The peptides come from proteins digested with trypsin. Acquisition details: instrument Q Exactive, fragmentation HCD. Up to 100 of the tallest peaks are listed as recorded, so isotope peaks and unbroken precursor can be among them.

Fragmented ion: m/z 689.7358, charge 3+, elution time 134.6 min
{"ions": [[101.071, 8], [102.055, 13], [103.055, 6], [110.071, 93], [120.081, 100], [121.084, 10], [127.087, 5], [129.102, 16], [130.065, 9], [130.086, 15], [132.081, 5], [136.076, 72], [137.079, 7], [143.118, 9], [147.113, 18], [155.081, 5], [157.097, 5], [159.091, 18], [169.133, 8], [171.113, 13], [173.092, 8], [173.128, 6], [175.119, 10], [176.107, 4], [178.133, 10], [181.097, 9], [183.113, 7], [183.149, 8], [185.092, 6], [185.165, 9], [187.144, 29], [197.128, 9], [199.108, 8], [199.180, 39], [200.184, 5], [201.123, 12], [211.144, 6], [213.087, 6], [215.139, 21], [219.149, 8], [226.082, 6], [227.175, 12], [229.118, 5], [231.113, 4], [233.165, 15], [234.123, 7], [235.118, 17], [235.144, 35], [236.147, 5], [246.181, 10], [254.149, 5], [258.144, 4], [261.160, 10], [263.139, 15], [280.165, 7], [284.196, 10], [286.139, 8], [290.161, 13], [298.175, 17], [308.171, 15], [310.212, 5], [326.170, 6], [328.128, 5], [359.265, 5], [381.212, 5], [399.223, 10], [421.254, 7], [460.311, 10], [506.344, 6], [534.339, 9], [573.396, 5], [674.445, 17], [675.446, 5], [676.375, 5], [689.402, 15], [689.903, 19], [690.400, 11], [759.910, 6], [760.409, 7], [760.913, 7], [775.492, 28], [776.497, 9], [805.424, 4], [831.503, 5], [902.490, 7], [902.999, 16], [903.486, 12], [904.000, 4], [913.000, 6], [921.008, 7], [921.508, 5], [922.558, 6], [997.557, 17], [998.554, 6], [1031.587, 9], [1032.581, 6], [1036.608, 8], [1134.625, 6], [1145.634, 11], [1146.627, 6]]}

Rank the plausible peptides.
LIGIHPTVAENFTTLTLVK, almost certain, 99%

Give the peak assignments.
120.081: imm(F), 110.071: imm(H), 199.180: a2, 775.492: y7, 147.113: y1, 674.445: y6, 298.175: internal PTV, 129.102: y1-H2O, 902.999: b17-NH3++, 308.171: internal GIH, 130.086: y1-NH3, 102.055: imm(E), 227.175: b2, 1145.634: b11, 284.196: b3, 246.181: y2, 121.084: imm(F) isotope, 460.311: y4, 776.497: y7 isotope, 534.339: b5, 1031.587: b10, 1036.608: y9, 921.008: y17++, 280.165: internal PTV-H2O, 421.254: internal IGIH, 1146.627: b11 isotope, 506.344: a5, 922.558: y8, 921.508: y17++ isotope, 200.184: a2 isotope, 675.446: y6 isotope, 573.396: y5, 831.503: b8, 359.265: y3